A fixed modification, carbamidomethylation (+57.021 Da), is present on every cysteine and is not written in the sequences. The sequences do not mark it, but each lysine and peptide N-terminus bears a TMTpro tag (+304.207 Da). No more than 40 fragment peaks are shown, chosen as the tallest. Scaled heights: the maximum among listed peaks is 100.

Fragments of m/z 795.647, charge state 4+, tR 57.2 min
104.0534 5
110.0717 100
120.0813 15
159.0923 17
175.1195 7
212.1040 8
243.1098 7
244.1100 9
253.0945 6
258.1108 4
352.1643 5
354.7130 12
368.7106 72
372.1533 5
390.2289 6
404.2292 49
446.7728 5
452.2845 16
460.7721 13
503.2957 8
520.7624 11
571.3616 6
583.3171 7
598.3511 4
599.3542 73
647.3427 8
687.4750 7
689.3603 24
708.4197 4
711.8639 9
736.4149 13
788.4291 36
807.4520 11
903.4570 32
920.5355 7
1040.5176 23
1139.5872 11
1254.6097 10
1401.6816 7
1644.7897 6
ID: FFHAIMNQEIGWFDVHDVGELNTR
Match probability: 90%
Formula: C139[13C]7H212N36[15N]2O40S; Calculated mass: 3178.5619 Da; Explained intensity: 94%; Bond coverage: 18 of 23; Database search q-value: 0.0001; Residues whose order the peaks leave open: M6-N7, G11-W12, G19-E20, L21-T23
Annotation: y1+ (175.1195) | y4+ (503.2957) | y6+ (689.3603) | y7+ (788.4291) | y8+ (903.4570) | y9+ (1040.5176) | y9++ (520.7624) | y10+ (1139.5872) | y11+ (1254.6097) | y12+ (1401.6816) | y14+ (1644.7897) | b1+ (452.2845) | b2+ (599.3542) | b3+ (736.4149) | b3++ (368.7106) | b4+ (807.4520) | b4++ (404.2292) | b5+ (920.5355) | b5++ (460.7721) | b7++ (583.3171) | b8++ (647.3427) | b9++ (711.8639) | a2+ (571.3616) | a3+ (708.4197) | NQ internal (243.1098) | GW internal (244.1100) | HD internal (253.0945) | QE internal (258.1108) | DVH internal (352.1643) | NQE internal (372.1533) | imm M (104.0534) | imm H (110.0717) | imm F (120.0813) | imm W (159.0923)

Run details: Sample organism: Mus musculus. Conditions of this sample: material: medial prefrontal cortex. Digestion was done with trypsin. Run on Orbitrap Fusion Lumos.